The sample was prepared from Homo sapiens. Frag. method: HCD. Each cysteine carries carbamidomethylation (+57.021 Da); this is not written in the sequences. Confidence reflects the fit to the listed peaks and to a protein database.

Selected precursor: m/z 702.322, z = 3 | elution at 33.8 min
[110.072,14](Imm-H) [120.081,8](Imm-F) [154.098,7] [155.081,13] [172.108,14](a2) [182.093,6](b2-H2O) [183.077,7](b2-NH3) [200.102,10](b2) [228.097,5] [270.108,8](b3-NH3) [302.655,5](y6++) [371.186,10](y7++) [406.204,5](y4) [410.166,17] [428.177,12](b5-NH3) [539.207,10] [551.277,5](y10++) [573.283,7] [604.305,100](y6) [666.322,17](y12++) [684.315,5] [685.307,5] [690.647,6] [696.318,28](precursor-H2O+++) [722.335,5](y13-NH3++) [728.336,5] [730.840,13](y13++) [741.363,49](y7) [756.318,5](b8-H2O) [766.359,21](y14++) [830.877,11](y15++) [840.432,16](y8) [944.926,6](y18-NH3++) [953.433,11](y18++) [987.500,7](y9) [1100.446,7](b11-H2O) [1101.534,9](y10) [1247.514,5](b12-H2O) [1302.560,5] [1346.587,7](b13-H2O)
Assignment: QASGTEAETENFVHPTGSSR (confident)
Modifications: none
Chemical formula: C86H133N27O35
Theoretical neutral mass: 2103.9457 Da
Share of listed intensity explained: 83%
Protein: Muscarinic acetylcholine receptor M3 (CHRM3, P20309)
Location: 269-288
Taxon: Homo sapiens
Order taken from the database: Q1-A2, S3-T5, T9-E10, P15-T16, G17-R20